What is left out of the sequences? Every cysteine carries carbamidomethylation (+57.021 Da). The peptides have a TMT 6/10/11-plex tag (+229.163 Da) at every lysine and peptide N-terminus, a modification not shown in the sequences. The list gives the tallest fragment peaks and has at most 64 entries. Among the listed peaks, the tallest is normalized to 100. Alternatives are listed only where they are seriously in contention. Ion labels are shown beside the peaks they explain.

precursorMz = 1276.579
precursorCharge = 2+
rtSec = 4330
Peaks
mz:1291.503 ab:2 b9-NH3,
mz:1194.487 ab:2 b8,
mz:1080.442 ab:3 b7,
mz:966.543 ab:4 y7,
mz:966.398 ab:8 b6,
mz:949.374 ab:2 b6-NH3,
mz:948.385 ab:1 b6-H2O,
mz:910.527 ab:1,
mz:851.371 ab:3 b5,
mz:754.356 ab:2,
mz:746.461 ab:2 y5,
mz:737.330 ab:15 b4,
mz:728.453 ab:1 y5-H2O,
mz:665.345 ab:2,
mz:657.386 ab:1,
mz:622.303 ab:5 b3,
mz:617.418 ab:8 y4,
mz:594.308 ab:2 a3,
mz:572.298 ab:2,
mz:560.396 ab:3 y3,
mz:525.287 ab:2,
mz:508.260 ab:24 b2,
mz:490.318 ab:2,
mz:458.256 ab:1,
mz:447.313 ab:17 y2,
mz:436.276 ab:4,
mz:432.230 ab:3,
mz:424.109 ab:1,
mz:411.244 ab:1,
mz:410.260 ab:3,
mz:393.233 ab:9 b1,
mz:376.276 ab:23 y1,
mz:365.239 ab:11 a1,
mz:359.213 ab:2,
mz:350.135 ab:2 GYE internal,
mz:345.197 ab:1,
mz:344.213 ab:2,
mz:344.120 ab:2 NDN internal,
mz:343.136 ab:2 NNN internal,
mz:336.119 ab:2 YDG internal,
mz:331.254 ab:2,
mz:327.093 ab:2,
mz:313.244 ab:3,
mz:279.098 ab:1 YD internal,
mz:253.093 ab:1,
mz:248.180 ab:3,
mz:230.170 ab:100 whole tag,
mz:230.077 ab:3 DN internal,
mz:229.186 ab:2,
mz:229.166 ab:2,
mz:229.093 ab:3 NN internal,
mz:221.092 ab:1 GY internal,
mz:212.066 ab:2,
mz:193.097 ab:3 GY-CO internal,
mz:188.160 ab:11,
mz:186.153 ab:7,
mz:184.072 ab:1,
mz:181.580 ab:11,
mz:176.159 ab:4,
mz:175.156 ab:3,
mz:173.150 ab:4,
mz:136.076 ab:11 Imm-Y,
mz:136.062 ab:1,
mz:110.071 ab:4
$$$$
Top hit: YDNDNDNNNYDGYEGIAK
Assignment confidence: 99%
Monoisotopic mass: 2551.1505 Da
Share of listed intensity explained: 74%
Protein match: Uncharacterized protein (PF3D7_1327300, A0A5K1K8E0)
Position in protein: 1446-1463
Taxon: Plasmodium falciparum
Stretches of unproven order: N9-D11, G12-Y13

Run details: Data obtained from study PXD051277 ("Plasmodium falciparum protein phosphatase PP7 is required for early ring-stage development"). Sample species: Plasmodium falciparum 3D7. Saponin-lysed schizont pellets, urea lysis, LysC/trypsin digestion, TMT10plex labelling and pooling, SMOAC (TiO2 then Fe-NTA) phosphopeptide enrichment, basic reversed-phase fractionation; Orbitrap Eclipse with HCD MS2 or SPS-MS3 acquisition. Sample conditions: strain: 3D7 DiCre PP7-HA:loxP; material: schizonts (saponin-lysed parasite pellet); medium: RPMI 1640 with Albumax II in human erythrocytes; extract: SMOAC phosphopeptide enrichment, basic reversed-phase fractionation; tmt channels: vehicle (DMSO) vs rapamycin-induced PP7 disruption, 5 each; fraction: fraction 4. Proteins were cut into peptides with trypsin. Tandem mass spectra were obtained on Orbitrap Eclipse by means of HCD fragmentation.